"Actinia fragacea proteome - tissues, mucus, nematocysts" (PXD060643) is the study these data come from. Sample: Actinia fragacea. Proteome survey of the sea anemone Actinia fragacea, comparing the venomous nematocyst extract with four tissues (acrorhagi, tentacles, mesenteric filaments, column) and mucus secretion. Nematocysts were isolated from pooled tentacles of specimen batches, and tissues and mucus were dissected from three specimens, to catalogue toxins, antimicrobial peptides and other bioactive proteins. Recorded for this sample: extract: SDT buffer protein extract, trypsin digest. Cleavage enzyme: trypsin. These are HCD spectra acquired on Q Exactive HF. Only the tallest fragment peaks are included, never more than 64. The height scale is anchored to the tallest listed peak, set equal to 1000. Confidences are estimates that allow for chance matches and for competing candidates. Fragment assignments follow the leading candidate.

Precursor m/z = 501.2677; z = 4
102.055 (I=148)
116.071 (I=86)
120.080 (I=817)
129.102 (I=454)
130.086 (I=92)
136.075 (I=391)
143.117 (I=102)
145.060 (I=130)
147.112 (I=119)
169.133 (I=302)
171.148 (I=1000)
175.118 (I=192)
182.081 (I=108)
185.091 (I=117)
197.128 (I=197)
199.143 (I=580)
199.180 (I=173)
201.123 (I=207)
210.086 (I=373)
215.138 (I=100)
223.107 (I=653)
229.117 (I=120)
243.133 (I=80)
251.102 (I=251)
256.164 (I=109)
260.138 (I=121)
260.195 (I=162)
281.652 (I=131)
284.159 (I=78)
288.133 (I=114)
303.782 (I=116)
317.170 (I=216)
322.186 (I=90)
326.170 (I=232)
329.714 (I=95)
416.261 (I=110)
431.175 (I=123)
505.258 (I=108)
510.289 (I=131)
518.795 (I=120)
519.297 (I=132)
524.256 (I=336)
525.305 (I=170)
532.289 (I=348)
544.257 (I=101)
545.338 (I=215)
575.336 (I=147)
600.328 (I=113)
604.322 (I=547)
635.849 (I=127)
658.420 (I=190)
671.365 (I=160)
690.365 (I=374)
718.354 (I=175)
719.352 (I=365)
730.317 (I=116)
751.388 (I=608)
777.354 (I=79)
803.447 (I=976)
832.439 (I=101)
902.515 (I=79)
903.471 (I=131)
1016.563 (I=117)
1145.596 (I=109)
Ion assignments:
- Imm-E, 102.055
- Imm-F, 120.080
- y1-H2O, 129.102
- y1-NH3, 130.086
- y1, 147.112
- y4, 505.258
- y5, 604.322
- y12²⁺, 671.365
- y6, 719.352
- y7, 832.439
- y8, 903.471
- y9, 1016.563
- y10, 1145.596
Ranked matches:
  GKQEFAPVELAIDVDKDK (confidence 99%)
Chemical formula: C89H144N22O30
Monoisotopic mass: 2001.0419 Da
Share of listed intensity explained: 22%
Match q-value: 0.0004
Neutral mass: 2001.042 Da
Stretches of unproven order: G1-A6, P7-V8, D15-D17